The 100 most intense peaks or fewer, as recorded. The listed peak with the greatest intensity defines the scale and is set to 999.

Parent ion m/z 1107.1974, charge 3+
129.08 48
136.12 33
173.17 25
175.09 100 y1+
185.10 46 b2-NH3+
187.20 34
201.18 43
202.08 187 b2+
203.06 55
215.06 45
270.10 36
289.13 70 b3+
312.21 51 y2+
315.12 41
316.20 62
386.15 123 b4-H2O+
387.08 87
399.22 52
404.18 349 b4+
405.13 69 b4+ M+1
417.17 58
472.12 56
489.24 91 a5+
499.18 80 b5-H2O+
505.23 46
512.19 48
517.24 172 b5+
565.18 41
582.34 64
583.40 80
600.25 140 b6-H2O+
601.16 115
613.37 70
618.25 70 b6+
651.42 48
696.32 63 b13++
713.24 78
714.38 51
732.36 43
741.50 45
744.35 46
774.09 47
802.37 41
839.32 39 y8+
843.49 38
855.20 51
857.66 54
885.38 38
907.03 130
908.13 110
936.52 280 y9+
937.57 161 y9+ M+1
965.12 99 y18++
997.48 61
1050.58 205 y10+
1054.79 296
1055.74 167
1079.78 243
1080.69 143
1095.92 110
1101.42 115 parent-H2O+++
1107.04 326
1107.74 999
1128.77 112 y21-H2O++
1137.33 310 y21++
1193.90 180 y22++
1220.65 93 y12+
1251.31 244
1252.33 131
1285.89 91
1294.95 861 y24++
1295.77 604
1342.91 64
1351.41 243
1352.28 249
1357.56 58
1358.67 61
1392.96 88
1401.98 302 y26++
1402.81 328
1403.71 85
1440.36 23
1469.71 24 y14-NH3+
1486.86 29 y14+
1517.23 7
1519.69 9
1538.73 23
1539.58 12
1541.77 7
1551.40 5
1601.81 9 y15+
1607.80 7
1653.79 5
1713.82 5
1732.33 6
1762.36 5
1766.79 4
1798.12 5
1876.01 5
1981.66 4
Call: SNSDITISDIDTEDVLDQ(deam)HAVNPNTGAALHR - fairly confident, 90%
Elemental formula: C137H219N41O55 | Monoisotopic mass: 3318.5600 Da | Mass error: +3.1 ppm | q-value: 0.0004 | From protein: Signal-induced proliferation-associated 1-like protein 2 (Sipa1l2, Q80TE4) | Location: 161-191 | Observed mass: 3318.570 Da | Order not shown by the fragments: S1-N2, S8-D9, D11-E13, D14-L16, Q18-H19, A20-V21, N24-L29

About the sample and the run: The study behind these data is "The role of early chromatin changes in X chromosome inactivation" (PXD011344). The specimen is from Mus musculus. The sample: strain: TX1072 female embryonic stem cell line or derived clone; material: embryonic stem cell nuclear extract; extract: anti-FLAG immunoprecipitation, on-bead digest. enzyme=trypsin. Recorded with HCD fragmentation (instrument: Orbitrap Fusion). Expect fragment mass errors of up to 0.5 m/z.